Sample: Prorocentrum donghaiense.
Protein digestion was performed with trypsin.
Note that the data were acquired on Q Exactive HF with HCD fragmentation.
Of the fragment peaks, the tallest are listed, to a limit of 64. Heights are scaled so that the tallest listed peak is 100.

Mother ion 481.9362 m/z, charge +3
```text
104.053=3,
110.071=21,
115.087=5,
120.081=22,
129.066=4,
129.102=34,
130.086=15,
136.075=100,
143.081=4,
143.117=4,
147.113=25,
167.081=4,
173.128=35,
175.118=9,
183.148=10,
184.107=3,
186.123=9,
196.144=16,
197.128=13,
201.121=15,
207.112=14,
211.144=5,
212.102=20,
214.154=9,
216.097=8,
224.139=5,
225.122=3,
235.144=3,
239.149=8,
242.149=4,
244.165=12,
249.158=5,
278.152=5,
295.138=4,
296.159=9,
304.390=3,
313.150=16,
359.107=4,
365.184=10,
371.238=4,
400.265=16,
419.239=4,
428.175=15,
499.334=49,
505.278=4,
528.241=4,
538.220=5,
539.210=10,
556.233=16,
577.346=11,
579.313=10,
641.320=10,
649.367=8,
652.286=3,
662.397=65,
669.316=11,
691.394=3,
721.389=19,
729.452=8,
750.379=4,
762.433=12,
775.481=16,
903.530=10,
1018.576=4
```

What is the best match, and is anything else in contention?
LPNTDGALYVRPK - very high, 99%

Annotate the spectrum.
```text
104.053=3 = unknown,
110.071=21 = unknown,
115.087=5 = unknown,
120.081=22 = unknown,
129.066=4 = internal GA,
129.102=34 = y1-H2O+,
130.086=15 = y1-NH3+,
136.075=100 = imm Y,
143.081=4 = unknown,
143.117=4 = unknown,
147.113=25 = y1+,
167.081=4 = unknown,
173.128=35 = unknown,
175.118=9 = unknown,
183.148=10 = a2+,
184.107=3 = internal PN-CO,
186.123=9 = unknown,
196.144=16 = unknown,
197.128=13 = unknown,
201.121=15 = unknown,
207.112=14 = unknown,
211.144=5 = b2+,
212.102=20 = internal PN,
214.154=9 = unknown,
216.097=8 = internal NT,
224.139=5 = unknown,
225.122=3 = unknown,
235.144=3 = unknown,
239.149=8 = unknown,
242.149=4 = internal GAL,
244.165=12 = y2+,
249.158=5 = unknown,
278.152=5 = unknown,
295.138=4 = internal PNT-H2O,
296.159=9 = unknown,
304.390=3 = unknown,
313.150=16 = internal PNT,
359.107=4 = unknown,
365.184=10 = unknown,
371.238=4 = unknown,
400.265=16 = y3+,
419.239=4 = internal YVR,
428.175=15 = internal PNTD,
499.334=49 = y4+,
505.278=4 = unknown,
528.241=4 = unknown,
538.220=5 = unknown,
539.210=10 = unknown,
556.233=16 = internal PNTDGA,
577.346=11 = unknown,
579.313=10 = unknown,
641.320=10 = a7+,
649.367=8 = unknown,
652.286=3 = unknown,
662.397=65 = y5+,
669.316=11 = b7+,
691.394=3 = unknown,
721.389=19 = unknown,
729.452=8 = unknown,
750.379=4 = unknown,
762.433=12 = unknown,
775.481=16 = y6+,
903.530=10 = unknown,
1018.576=4 = unknown
```

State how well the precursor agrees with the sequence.
The expected m/z is 481.9367, making the error -1.0 ppm.

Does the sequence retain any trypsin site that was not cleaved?
Missed sites: 0.